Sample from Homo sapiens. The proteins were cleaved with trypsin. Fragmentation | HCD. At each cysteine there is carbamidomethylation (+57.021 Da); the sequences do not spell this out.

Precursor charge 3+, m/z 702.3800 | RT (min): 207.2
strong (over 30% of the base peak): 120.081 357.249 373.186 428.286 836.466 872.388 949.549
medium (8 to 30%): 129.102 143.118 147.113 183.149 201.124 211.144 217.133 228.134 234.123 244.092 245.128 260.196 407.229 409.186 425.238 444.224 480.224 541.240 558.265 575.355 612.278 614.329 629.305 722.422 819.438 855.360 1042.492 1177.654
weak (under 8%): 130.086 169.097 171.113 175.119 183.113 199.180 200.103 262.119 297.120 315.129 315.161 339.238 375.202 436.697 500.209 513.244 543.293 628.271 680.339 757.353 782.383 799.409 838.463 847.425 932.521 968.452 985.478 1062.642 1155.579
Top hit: GLPFQANAQDIINFFAPLK picked at isotope +1 [fairly confident, 90%]
Molecular formula: C100H150N24O26
Theoretical neutral mass: 2103.1153 Da
Protein: G-rich sequence factor 1 (GRSF1, Q12849)
Protein's organism: Homo sapiens
Precursor neutral mass: 2104.118 Da (M+1 peak)
Fragment annotation:
357.25 y3
836.47 y7
949.55 y8
428.29 y4
373.19 int. PFQ
120.08 imm(F)
575.36 y5
722.42 y6
143.12 a2
147.11 y1
558.27 int. PFQAN
183.15 int. LP-CO
1042.49 b10
217.13 int. PF-CO
444.22 int. PFQA
629.31 int. PFQANA
245.13 int. PF
1177.65 y10
211.14 int. LP
409.19 int. NFF
129.10 y1-H2O
228.13 int. IN
819.44 y7-NH3
260.20 y2
614.33 b6
480.22 int. NFFA
244.09 int. QD
234.12 int. NF-CO
130.09 y1-NH3
262.12 int. NF
932.52 y8-NH3
171.11 b2
339.24 y3-H2O
543.29 b5
315.13 int. AQD
1062.64 y9
799.41 b8
1155.58 b11
375.20 int. INF
782.38 b8-NH3
169.10 int. AP
200.10 int. QA